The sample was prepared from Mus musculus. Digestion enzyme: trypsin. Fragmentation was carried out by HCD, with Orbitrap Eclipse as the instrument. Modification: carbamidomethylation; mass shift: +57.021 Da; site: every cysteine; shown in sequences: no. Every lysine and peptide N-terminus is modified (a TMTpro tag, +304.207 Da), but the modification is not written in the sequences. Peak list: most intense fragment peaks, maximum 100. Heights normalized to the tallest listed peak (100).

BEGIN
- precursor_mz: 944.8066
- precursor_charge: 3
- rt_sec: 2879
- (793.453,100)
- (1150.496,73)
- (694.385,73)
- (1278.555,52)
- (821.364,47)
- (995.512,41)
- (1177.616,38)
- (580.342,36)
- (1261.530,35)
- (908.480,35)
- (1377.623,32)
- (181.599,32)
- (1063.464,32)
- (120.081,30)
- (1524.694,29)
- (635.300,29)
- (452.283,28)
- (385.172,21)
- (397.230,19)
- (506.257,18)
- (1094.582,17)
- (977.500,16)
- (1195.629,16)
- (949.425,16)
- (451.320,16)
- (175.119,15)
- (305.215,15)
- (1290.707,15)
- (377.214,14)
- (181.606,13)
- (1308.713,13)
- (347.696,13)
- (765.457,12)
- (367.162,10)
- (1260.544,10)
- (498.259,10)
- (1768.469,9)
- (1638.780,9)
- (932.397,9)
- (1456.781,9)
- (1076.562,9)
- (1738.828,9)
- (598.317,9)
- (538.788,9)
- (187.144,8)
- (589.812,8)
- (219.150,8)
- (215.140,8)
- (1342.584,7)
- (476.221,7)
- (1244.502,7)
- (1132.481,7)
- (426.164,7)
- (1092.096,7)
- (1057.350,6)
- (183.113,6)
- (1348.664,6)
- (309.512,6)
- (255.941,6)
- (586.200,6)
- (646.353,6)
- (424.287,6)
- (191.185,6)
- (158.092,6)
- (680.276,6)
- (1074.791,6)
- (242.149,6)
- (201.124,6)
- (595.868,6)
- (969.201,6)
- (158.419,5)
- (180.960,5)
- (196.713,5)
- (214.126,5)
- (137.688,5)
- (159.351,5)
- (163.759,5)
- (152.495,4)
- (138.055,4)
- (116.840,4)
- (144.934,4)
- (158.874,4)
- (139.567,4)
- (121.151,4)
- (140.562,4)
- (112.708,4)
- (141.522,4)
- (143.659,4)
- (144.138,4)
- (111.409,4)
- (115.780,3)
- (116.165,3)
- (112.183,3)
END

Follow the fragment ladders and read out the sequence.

Precursor m/z 944.8066, charge 3+, neutral mass 2831.398 Da.

y ions: C-terminus first, starting mass water plus a proton (19.018):
y1 175.119: +156.101 = R
y3 377.214: +202.095 = a gap (could be A + M, or T + T, in either order)
y4 506.257: +129.043 = E
y5 635.300: +129.043 = E
y ion 821.364: +186.064 = a gap (could be W, or A + D, or E + G, in either order)
y ion 949.425: +128.061 = Q
y ion 1063.464: +114.039 = N
y ion 1150.496: +87.032 = S
y ion 1278.555: +128.059 = Q
y ion 1377.623: +99.068 = V
y ion 1524.694: +147.071 = F
y ion 1738.828: +214.134 = a gap (could be L/I + T, in either order)
What is left from the last y ion to MH+: 1093.58 = an open gap

b ladder from the N-terminus, baseline proton = 1.007:
b1 452.283: +451.276 = F with the terminal +304.21
b2 580.342: +128.059 = Q
b3 694.385: +114.043 = N
b4 793.453: +99.068 = V
b5 908.480: +115.027 = perhaps D
b6 995.512: +87.032 = S
b7 1094.582: +99.070 = V
b8 1195.629: +101.047 = T
b9 1308.713: +113.084 = L/I

The steps fix FQNV<115.027>SVTLFVQSNQ<186.064>EE<202.095>R, where a mass stands for residues that they leave open. Leu and Ile weigh the same, so both are written L.

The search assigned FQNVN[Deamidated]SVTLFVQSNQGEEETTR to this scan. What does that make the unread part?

Gap 115.027 -> N[Deamidated] (115.027)
Gap 186.064 -> GE (186.064)
Gap 202.095 -> TT (202.095)
Total: 2831.390 Da calculated, 2831.398 Da from the precursor.

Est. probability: 99%
Matched peaks: 175.119 y1 | 377.214 y3 | 506.257 y4 | 635.300 y5 | 821.364 y7 | 949.425 y8 | 1063.464 y9 | 1150.496 y10 | 1278.555 y11 | 1377.623 y12 | 1524.694 y13 | 1738.828 y15 | 452.283 b1 | 580.342 b2 | 694.385 b3 | 793.453 b4 | 908.480 b5 | 995.512 b6 | 1094.582 b7 | 1195.629 b8 | 1308.713 b9 | 158.092 y1-NH3 | 932.397 y8-NH3 | 1132.481 y10-H2O | 1260.544 y11-H2O | 1261.530 y11-NH3 | 977.500 b6-H2O | 1076.562 b7-H2O | 1177.616 b8-H2O | 1290.707 b9-H2O | 424.287 a1 | 765.457 a4 | 183.113 internal VT-H2O | 187.144 internal TL-CO | 201.124 internal VT | 215.140 internal TL | 120.081 immonium F | 305.215 whole tag